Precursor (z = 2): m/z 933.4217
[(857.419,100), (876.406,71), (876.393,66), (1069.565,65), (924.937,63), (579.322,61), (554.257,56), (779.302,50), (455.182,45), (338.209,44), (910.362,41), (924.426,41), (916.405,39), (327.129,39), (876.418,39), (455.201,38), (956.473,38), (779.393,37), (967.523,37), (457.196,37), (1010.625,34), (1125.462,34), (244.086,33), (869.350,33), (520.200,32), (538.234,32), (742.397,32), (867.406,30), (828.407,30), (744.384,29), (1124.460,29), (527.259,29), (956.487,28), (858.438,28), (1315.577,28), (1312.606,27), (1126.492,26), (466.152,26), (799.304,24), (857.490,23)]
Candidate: NPDQVY[Phospho]LVDYGLAYR - highly likely, 90%
Monoisotopic mass: 1864.8397 Da | From protein: Serine/threonine-protein kinase VRK1 (VRK1, Q99986) | Observed mass: 1864.829 Da | Stretches of unproven order: P2-D3, G11-R15
Identified fragments: y7 857.419 | y14 2+ 876.406 | y9 1069.565 | y5 579.322 | b5 554.257 | b4 455.182 | b7 910.362 | precursor-H2O 2+ 924.426 | b3 327.129 | b9 isotope 1125.462 | y6 742.397 | y14-H2O 2+ 867.406 | b9 1124.460 | y8 956.487 | y10 1312.606

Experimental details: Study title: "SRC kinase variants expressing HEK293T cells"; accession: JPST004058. Sample organism: Homo sapiens. Digest: trypsin.